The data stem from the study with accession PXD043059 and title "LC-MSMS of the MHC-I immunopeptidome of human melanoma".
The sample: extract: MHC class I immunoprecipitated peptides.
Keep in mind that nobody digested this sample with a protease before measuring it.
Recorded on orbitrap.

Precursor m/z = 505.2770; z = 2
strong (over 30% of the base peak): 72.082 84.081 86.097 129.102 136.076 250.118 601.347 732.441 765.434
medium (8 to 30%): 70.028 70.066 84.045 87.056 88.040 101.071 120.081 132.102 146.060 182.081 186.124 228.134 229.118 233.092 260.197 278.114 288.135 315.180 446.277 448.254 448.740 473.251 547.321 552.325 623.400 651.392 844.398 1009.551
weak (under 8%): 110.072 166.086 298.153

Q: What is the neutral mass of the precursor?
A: Mass (neutral) 1008.539 Da, computed as (m/z − 1.00728) × 2.

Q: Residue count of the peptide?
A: 8 residues in total.

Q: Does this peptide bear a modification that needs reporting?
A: No modification to report.

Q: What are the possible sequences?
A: NYGKTWKI 95%

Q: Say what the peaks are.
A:
immonium K-NH3	84.081
immonium L/I	86.097
a1+	87.056
y1+	132.102
immonium Y	136.076
internal GK	186.124
a2+	250.118
y2+	260.197
b2+	278.114
internal TW	288.135
internal WK	315.180
y3+	446.277
y7++	448.254
internal GKTW	473.251
y4+	547.321
y6+	732.441
prec+	1009.551

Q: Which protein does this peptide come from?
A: Ribitol-5-phosphate transferase FKTN (FKTN, O75072), residues 422 to 429.

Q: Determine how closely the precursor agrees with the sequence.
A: We calculate m/z 505.2769, so the error is +0.2 ppm.

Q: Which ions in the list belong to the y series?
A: y1, y2, y3, y4, y6 and y7.